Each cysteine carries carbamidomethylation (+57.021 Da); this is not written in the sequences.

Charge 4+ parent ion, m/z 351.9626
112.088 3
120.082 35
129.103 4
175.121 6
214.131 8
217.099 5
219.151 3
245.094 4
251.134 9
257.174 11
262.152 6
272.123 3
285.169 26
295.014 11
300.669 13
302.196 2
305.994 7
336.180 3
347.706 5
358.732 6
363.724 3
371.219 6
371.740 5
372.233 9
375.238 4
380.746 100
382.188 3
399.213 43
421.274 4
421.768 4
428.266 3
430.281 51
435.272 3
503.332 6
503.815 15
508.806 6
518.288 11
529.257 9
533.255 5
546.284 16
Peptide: RGANFVTRKISR [0.99]
Modified residues: none | Calculated monoisotopic mass: 1403.8110 Da | Precursor mass error: +7.3 ppm | Explained intensity: 81% | Source protein: GDP-mannose 4,6 dehydratase (GMDS, O60547) | Taxon: Homo sapiens | Observed mass: 1403.821 Da | Order taken from the database: R1-G2, T7-R8
Annotated peaks:
m/z 175.121: y1
m/z 262.152: y2
m/z 375.238: y3
m/z 503.332: y4
m/z 380.746: y6^2+
m/z 430.281: y7^2+
m/z 503.815: y8^2+
m/z 214.131: b2
m/z 285.169: b3
m/z 399.213: b4
m/z 546.284: b5
m/z 371.740: y6-H2O^2+
m/z 372.233: y6-NH3^2+
m/z 421.274: y7-H2O^2+
m/z 421.768: y7-NH3^2+
m/z 382.188: b4-NH3
m/z 529.257: b5-NH3
m/z 257.174: a3
m/z 371.219: a4
m/z 518.288: a5
m/z 347.706: prec-NH3^4+
m/z 112.088: imm R-NH3
m/z 120.082: imm F

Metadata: The sample was taken from Homo sapiens. The digest was prepared with trypsin. Peptides were fragmented with HCD.